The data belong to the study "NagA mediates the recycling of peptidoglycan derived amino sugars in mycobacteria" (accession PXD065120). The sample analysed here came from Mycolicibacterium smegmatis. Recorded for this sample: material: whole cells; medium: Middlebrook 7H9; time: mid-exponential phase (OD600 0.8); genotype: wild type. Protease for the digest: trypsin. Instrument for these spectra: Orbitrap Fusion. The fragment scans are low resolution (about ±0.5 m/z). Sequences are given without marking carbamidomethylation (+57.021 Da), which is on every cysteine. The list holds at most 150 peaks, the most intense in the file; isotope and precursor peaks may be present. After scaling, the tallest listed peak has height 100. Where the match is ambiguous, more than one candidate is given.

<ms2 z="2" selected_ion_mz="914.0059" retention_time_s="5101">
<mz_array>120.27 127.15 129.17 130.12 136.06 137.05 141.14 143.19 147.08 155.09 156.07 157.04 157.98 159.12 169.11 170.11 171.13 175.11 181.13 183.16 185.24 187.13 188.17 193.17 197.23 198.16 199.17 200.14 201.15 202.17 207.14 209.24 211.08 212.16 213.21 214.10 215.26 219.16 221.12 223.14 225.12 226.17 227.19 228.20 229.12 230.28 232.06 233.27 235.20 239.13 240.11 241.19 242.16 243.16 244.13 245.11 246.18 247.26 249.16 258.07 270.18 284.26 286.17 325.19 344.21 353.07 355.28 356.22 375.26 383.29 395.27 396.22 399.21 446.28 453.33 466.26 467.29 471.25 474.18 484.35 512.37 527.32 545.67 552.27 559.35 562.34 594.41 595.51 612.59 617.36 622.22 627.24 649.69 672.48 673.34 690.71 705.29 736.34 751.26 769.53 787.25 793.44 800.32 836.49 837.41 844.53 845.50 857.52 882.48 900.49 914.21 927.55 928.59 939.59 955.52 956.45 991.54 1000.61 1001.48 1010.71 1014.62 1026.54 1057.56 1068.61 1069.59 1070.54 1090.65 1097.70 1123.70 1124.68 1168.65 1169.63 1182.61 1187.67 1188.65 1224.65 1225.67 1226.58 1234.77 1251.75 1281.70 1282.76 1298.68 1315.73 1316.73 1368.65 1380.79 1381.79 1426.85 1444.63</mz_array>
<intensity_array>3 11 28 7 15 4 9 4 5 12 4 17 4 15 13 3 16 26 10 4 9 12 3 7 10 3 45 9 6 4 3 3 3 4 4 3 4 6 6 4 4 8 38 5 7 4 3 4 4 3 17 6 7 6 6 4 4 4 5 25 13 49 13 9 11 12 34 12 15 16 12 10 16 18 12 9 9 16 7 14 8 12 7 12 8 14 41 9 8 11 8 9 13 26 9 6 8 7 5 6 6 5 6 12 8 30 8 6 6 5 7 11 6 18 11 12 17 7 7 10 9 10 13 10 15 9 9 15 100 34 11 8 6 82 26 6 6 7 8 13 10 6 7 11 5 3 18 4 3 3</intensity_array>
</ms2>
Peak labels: y1-18 = 157.04; y1 = 175.11; a2 = 199.17; b2-18 = 209.24; b2 = 227.19; b3 = 284.26; a4 = 355.28; y3 = 375.26; b4 = 383.29; y4 = 446.28; a5 = 484.35; b5 = 512.37; y5 = 559.35; y11(2+) = 594.41; y6 = 672.48; y6 13C = 673.34; y7-18 = 769.53; b8 = 836.49; y8 = 844.53; y8 13C = 845.50; y16(2+) = 857.52; a9 = 955.52; y9 = 991.54; y10 = 1090.65; y11 = 1187.67; y11 13C = 1188.65; y12-17 = 1298.68; y12 = 1315.73; y12 13C = 1316.73; b13 = 1381.79; y13-18 = 1426.85
Interpretation: LLGVEQPVM(ox)GDLIATVR
Reliability: 0.99
Precursor mass error: +0.0 ppm
Matched intensity: 35%
Organism: Mycolicibacterium smegmatis
Measured neutral mass: 1825.997 Da
Residues the ladder does not order: G10-D11, T15-V16